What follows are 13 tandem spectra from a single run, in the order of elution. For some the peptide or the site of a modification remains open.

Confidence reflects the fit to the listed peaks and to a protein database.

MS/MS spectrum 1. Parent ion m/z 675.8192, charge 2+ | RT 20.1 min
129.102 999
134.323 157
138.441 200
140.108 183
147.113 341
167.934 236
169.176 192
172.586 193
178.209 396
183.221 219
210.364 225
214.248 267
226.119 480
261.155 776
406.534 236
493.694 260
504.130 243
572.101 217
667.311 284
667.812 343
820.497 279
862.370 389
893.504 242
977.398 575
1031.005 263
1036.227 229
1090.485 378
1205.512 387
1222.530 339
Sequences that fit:
1. KGNTGSAMDDLNK, probability 90%
Mass error: -0.5 ppm
Annotated peaks: 147.113 (y1), 261.155 (y2), 1222.530 (y12), 862.370 (b9), 977.398 (b10), 1090.485 (b11), 129.102 (y1-H2O), 1205.512 (y12-NH3), 667.311 (prec-NH3++), 667.812 (prec-NH3++ iso1)

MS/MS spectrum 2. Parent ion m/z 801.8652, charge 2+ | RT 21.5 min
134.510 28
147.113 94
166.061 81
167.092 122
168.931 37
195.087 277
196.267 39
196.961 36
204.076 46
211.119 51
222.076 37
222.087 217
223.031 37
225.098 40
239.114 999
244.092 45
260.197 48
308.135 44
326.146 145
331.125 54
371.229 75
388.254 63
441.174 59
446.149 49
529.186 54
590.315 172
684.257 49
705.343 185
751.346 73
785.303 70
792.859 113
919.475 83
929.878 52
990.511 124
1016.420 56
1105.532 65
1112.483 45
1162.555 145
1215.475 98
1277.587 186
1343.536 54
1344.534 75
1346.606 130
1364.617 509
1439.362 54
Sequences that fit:
1. THSDGDATIDSDQIK, probability 99%
Mass error: -0.7 ppm
Annotated peaks: 147.113 (y1), 260.197 (y2), 388.254 (y3), 590.315 (y5), 705.343 (y6), 919.475 (y8), 990.511 (y9), 1105.532 (y10), 1162.555 (y11), 1277.587 (y12), 1364.617 (y13), 751.346 (y14++), 239.114 (b2), 326.146 (b3), 441.174 (b4), 684.257 (b7), 785.303 (b8), 1215.475 (b12), 1343.536 (b13), 371.229 (y3-NH3), 1346.606 (y13-H2O), 308.135 (b3-H2O), 211.119 (a2), 792.859 (prec-H2O++), 225.098 (HS internal), 244.092 (DQ internal), 331.125 (SDQ internal), 446.149 (DSDQ internal), 1344.534 (b13 iso1)

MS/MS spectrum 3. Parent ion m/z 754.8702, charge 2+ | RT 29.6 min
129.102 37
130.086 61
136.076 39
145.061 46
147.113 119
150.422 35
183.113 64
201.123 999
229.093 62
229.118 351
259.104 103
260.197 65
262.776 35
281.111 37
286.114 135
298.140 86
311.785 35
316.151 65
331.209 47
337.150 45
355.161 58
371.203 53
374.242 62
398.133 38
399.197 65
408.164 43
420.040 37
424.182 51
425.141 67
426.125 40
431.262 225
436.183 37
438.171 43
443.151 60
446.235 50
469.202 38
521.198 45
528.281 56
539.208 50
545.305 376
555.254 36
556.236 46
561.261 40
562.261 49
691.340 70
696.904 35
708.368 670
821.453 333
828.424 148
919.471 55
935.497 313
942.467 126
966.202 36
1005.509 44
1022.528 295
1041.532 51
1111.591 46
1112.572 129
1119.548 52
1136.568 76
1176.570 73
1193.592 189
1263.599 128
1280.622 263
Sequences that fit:
1. DLSGNSNLYNGNIK, probability 99%
Mass error: -0.6 ppm
Annotated peaks: 147.113 (y1), 260.197 (y2), 374.242 (y3), 431.262 (y4), 545.305 (y5), 708.368 (y6), 821.453 (y7), 935.497 (y8), 1022.528 (y9), 1136.568 (y10), 1193.592 (y11), 1280.622 (y12), 229.118 (b2), 316.151 (b3), 129.102 (y1-H2O), 130.086 (y1-NH3), 528.281 (y5-NH3), 691.340 (y6-NH3), 1005.509 (y9-NH3), 1119.548 (y10-NH3), 1176.570 (y11-NH3), 1263.599 (y12-NH3), 298.140 (b3-H2O), 355.161 (b4-H2O), 469.202 (b5-H2O), 556.236 (b6-H2O), 201.123 (a2), 145.061 (SG internal), 259.104 (SGN internal), 136.076 (Imm-Y)
Further peaks fit a co-eluting peptide: NNGLAVNPAVNDVGR/2 at m/z 755.39, with 229.093 (b2), 286.114 (b3), 331.209 (y3), 399.197 (b4), 446.235 (y4), 1111.591 (y11)

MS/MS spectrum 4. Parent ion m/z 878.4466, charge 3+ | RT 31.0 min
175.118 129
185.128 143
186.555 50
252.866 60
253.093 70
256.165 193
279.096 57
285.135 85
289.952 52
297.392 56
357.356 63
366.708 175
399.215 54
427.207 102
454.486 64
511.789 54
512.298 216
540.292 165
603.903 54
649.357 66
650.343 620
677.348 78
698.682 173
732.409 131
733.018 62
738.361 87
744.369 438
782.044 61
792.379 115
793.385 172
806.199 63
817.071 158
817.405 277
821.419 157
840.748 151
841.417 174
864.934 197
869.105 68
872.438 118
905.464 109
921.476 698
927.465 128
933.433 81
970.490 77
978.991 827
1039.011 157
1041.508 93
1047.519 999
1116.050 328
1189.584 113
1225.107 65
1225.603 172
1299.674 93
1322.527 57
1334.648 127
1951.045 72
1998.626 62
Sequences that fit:
1. IAAFHHDLSGVADQLNPDRSSNLR, probability 90%
Mass error: +2.8 ppm
Annotated peaks: 175.118 (y1), 732.409 (y6), 366.708 (y6++), 1299.674 (y11), 650.343 (y11++), 821.419 (y15++), 864.934 (y16++), 921.476 (y17++), 978.991 (y18++), 1047.519 (y19++), 1116.050 (y20++), 1189.584 (y21++), 793.385 (y21+++), 1225.107 (y22++), 817.071 (y22+++), 840.748 (y23+++), 185.128 (b2), 256.165 (b3), 540.292 (b5), 677.348 (b6), 792.379 (b7), 905.464 (b8), 1334.648 (b13), 927.465 (y8-NH3), 1041.508 (y9-NH3), 1039.011 (y19-NH3++), 512.298 (a5), 649.357 (a6), 872.438 (prec-H2O+++), 253.093 (HD internal), 285.135 (FH internal), 427.207 (AAFH internal), 817.405 (y22+++ iso1), 1225.603 (y22++ iso1)

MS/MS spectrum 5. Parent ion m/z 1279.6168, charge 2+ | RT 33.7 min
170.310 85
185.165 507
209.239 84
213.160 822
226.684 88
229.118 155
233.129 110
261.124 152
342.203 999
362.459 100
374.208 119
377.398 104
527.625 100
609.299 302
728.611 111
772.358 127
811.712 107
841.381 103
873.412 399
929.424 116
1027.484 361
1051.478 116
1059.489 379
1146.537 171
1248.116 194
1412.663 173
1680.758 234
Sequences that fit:
1. LVEVPYLGM[+15.9949]EHQSSVTYGNQYK, probability 90%
Mass error: +1.2 ppm
Annotated peaks: 609.299 (y5), 772.358 (y6), 873.412 (y7), 1146.537 (y10), 929.424 (y16++), 1059.489 (y18++), 213.160 (b2), 342.203 (b3), 1412.663 (b12), 1680.758 (y15-CH4SO), 1027.484 (y18-CH4SO++), 185.165 (a2), 229.118 (VE internal), 233.129 (PY-CO internal), 261.124 (PY internal), 374.208 (PYL internal)

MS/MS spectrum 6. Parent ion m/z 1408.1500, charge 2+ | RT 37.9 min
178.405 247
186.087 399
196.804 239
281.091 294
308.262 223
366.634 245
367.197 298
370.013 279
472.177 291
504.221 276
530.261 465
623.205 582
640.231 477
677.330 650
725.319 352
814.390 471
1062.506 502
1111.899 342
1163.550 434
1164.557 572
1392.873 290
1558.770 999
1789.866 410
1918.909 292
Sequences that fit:
1. ANAGNDNIQEETPNALTFTHFYGYK, probability 90%
Mass error: -1.1 ppm
Annotated peaks: 367.197 (y3), 530.261 (y4), 677.330 (y5), 814.390 (y6), 1062.506 (y8), 1163.550 (y9), 1558.770 (y13), 186.087 (b2), 640.231 (b7-NH3), 1164.557 (y9 iso1)

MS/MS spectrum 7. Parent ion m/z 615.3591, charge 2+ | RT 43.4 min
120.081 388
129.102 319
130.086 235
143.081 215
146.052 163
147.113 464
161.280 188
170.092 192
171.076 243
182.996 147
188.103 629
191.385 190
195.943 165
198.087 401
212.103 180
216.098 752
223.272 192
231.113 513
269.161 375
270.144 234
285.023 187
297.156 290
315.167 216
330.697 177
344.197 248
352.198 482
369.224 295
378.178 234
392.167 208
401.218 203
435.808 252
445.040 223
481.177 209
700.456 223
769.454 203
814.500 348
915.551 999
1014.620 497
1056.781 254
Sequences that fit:
1. NTVTNLLDLVK, probability 99%
Mass error: +0.8 ppm
Annotated peaks: 147.113 (y1), 700.456 (y6), 814.500 (y7), 915.551 (y8), 1014.620 (y9), 216.098 (b2), 315.167 (b3), 129.102 (y1-H2O), 130.086 (y1-NH3), 198.087 (b2-H2O), 297.156 (b3-H2O), 188.103 (a2)

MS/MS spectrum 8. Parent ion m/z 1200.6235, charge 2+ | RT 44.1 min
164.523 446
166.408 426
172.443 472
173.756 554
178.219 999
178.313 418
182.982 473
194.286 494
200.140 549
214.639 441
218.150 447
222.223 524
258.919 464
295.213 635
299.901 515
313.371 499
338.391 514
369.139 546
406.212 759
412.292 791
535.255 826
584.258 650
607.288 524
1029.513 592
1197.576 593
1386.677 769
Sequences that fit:
1. KAIVQGFGNVGSAAAFYLAEMGAK, probability 90%
Mass error: +0.7 ppm
Annotated peaks: 218.150 (y2), 406.212 (y4), 535.255 (y5), 1029.513 (y9), 1386.677 (y14), 200.140 (b2), 412.292 (b4), 295.213 (b3-H2O)

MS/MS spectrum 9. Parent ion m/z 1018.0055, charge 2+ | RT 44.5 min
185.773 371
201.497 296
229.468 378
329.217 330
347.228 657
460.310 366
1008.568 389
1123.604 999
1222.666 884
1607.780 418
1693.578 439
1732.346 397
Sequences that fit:
1. YSFDNSVVDGYTQVLSLK, probability 90%
Mass error: +0.9 ppm
Annotated peaks: 347.228 (y3), 460.310 (y4), 1008.568 (y9), 1123.604 (y10), 1222.666 (y11), 329.217 (y3-H2O)

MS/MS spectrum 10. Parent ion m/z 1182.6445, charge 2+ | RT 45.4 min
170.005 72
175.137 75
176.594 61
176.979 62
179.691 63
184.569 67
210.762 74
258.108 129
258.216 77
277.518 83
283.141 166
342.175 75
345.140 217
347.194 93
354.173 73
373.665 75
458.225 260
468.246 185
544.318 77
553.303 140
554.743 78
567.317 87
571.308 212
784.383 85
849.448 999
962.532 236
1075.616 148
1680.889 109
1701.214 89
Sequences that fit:
1. LSEQLITYNNLLLPNAVYSAK, probability 90%
Mass error: +0.3 ppm
Annotated peaks: 468.246 (y4), 567.317 (y5), 849.448 (y8), 962.532 (y9), 1075.616 (y10), 1680.889 (y15), 458.225 (b4), 571.308 (b5), 553.303 (b5-H2O), 258.108 (EQ internal), 283.141 (PNA internal), 342.175 (NNL internal), 345.140 (SEQ internal)

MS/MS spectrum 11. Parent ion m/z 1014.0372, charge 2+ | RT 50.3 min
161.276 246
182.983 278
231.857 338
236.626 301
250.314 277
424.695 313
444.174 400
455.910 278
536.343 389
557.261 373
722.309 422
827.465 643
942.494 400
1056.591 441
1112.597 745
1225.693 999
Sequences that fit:
1. TSDGTINILGLDSGFYILK, probability 90%
Mass error: -1.2 ppm
Annotated peaks: 536.343 (y4), 827.465 (y7), 942.494 (y8), 1112.597 (y10), 444.174 (b5-H2O), 557.261 (b6-H2O)

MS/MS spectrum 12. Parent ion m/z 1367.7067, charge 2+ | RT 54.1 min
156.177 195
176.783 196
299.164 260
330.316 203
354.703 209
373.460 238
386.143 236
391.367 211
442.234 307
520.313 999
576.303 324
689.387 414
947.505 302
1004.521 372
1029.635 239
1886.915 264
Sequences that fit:
1. YAEVLLIAAETANELEGPGAAMPYLK, probability 60%
Annotated peaks: 520.313 (y4), 947.505 (y9), 1004.521 (y10), 576.303 (b5), 689.387 (b6)

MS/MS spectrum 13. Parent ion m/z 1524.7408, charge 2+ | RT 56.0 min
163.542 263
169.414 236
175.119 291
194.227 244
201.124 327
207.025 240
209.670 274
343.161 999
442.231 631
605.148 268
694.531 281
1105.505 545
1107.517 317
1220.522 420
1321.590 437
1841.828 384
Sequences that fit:
1. DLNVQTDIPVIFC[+57.0215]VLTDNNMQQSIDR, probability 60%
Annotated peaks: 175.119 (y1), 1105.505 (y9), 1220.522 (y10), 1321.590 (y11), 343.161 (b3), 442.231 (b4), 201.124 (a2)

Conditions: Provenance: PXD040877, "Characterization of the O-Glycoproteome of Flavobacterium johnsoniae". The specimen is from Flavobacterium johnsoniae UW101. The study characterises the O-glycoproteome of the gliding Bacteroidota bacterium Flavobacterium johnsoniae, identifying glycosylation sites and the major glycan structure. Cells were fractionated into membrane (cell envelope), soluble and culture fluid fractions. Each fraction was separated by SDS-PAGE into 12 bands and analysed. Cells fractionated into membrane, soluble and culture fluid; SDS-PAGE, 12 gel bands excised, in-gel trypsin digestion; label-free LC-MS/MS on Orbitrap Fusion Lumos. Sample details: strain: UW101; extract: SDS-PAGE gel bands, trypsin digest. The protease here was trypsin. Acquired on Orbitrap Fusion Lumos.